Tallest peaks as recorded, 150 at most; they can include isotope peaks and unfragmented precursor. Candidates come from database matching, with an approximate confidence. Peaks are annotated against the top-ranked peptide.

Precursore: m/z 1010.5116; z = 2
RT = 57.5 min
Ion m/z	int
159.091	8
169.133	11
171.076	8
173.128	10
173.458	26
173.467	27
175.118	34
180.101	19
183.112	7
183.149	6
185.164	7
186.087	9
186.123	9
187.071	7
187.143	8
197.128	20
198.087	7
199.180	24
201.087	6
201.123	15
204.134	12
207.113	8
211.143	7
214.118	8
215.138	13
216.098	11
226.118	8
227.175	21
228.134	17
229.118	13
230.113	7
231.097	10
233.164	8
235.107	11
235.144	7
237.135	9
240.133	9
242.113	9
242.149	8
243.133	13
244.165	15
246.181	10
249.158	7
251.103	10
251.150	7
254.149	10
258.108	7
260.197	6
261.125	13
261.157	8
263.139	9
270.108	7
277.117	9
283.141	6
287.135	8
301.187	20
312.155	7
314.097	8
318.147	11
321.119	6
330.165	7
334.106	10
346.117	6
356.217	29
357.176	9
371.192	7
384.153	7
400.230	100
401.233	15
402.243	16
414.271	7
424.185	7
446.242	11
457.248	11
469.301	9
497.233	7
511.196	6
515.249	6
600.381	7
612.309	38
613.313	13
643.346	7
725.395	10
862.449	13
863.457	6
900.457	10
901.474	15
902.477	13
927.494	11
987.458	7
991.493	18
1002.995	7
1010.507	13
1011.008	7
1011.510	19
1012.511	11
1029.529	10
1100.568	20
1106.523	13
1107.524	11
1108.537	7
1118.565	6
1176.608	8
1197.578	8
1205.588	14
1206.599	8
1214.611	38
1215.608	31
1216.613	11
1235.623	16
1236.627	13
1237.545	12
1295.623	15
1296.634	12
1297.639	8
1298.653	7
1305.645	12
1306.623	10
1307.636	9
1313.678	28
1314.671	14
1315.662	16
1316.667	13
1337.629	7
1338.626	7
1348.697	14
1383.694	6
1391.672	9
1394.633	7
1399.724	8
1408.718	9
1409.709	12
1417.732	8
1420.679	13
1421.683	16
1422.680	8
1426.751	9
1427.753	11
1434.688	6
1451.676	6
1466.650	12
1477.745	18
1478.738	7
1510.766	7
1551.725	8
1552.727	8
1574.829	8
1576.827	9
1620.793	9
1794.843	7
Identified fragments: y12 (1214.611) | y1 (175.118) | y12 isotope (1215.608) | y13 (1313.678) | y11 (1100.568) | b2-CH4SO (197.128) | b9 (991.493) | y4 (402.243) | y9 (901.474) | y13 isotope (1314.671) | b2 (261.125) | prec 2+ (1010.507) | y9 isotope (902.477) | y12 2nd isotope (1216.613) | b9-CH4SO (927.494) | b3 (318.147) | y14 isotope (1427.753) | y10 (1029.529) | b3-CH4SO (254.149) | y14 (1426.751) | y12-NH3 (1197.578) | b6-CH4SO (643.346) | y6 (600.381) | prec 2+ isotope (1011.008)
Shortlist:
1. LM(ox)GEFLVNAQGEDVVAGVR (prob. 0.99)
Formula: C87H142N24O29S; Monoisotopic mass: 2019.0095 Da; Precursor error: -0.4 ppm; Explained intensity: 21%; Backbone bonds with an ion: 11 of 18; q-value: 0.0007; Precursor neutral mass: 2019.009 Da; Order taken from the database: L1-M2, E4-F5, G11-D13, A16-V18

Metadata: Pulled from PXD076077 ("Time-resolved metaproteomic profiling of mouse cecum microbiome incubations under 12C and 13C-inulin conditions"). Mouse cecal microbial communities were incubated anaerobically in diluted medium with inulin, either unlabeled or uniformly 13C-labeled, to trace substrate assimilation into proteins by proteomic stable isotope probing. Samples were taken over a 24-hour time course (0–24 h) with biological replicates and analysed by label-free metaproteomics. Digestion was done with trypsin. Mass spectrometer Orbitrap Fusion, fragmentation HCD.